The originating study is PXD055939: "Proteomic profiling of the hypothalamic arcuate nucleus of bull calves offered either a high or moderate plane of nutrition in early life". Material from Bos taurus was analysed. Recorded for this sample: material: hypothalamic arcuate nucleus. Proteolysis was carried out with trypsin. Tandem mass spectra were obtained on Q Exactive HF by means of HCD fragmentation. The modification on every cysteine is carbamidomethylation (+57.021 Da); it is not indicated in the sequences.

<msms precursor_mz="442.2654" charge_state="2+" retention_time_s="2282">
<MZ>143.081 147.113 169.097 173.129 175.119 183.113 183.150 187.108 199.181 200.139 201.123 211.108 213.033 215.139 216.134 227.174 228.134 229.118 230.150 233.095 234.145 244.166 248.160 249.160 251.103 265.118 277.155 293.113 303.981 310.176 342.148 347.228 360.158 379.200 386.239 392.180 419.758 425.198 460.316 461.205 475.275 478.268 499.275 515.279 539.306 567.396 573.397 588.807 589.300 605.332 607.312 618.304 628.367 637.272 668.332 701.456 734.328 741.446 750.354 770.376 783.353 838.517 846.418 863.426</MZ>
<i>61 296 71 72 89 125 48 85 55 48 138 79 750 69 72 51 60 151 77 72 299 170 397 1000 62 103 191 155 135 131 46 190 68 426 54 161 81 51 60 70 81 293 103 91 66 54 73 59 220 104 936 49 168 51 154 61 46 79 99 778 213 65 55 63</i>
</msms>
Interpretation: AAILEAAPK 90%
Error: -1.4 ppm
Matched intensity: 9%
Cleavages seen: 6 of 8
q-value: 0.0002
Protein: Ribosome binding protein 1 (RRBP1, F1MDC1)
What each peak is:
143.081	b2
147.113	y1
244.166	y2
386.239	y4
515.279	y5
628.367	y6
741.446	y7
Another precursor seems to contribute: LNEQHQLILSK (3+, m/z 441.59): b2 228.134, y2 234.145, y3 347.228, y4 460.316, y5 573.397, y6 701.456, b6 750.354, y7 838.517